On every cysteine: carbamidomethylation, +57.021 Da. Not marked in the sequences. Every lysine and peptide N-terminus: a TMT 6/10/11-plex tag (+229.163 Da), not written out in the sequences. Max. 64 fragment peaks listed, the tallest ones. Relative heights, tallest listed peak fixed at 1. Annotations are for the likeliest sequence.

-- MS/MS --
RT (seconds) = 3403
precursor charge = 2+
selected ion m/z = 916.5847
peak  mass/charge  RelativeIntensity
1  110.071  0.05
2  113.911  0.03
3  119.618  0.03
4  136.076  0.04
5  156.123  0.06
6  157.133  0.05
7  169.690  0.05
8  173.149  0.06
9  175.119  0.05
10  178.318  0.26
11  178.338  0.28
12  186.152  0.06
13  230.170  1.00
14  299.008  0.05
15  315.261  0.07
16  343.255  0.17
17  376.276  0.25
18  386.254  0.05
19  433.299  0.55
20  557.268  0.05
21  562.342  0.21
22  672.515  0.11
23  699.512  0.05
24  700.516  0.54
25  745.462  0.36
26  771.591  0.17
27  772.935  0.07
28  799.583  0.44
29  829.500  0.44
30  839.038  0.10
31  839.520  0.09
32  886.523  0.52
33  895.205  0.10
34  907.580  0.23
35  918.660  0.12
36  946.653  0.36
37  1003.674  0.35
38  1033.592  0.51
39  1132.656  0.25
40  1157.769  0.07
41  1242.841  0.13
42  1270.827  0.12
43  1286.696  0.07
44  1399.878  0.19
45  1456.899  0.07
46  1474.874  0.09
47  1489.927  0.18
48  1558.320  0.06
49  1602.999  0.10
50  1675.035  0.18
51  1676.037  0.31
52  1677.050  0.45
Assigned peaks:
y1+ +K 376.276
y2+ +G 433.299
y3+ +E 562.342
y6+ +PGI 829.500
y7+ +G 886.523
y8+ +F 1033.592
y9+ +V 1132.656
y10+ +K 1489.927
y10++ 745.462
b1+ +I 343.255
b2+ +K 700.516
b3+ +V 799.583
b4+ +F 946.653
b5+ +G 1003.674
b8+ +PGI 1270.827
b9+ +E 1399.878
b10+ +G 1456.899
a1+ 315.261
a2+ 672.515
a3+ 771.591
a4+ 918.660
a8+ 1242.841
parent-H2O++ 907.580
intact tag 230.170
Possible sequences: {"IKVFGPGIEGK": "99%"}
PTMs: only the fixed ones
Molecular formula: C78[13C]12H149N16[15N]3O20
Calculated mass: 1831.1540 Da
Bonds covered: 8 of 10
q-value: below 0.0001
Measured neutral mass: 1831.155 Da
Residues the ladder does not order: P6-I8

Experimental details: The analysed material came from Homo sapiens. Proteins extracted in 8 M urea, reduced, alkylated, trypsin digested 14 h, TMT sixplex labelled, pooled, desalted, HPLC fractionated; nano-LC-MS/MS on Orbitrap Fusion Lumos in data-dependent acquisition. Recorded for this sample: material: cultured cells. Digest: trypsin. Run on Orbitrap Fusion Lumos, fragmented with HCD.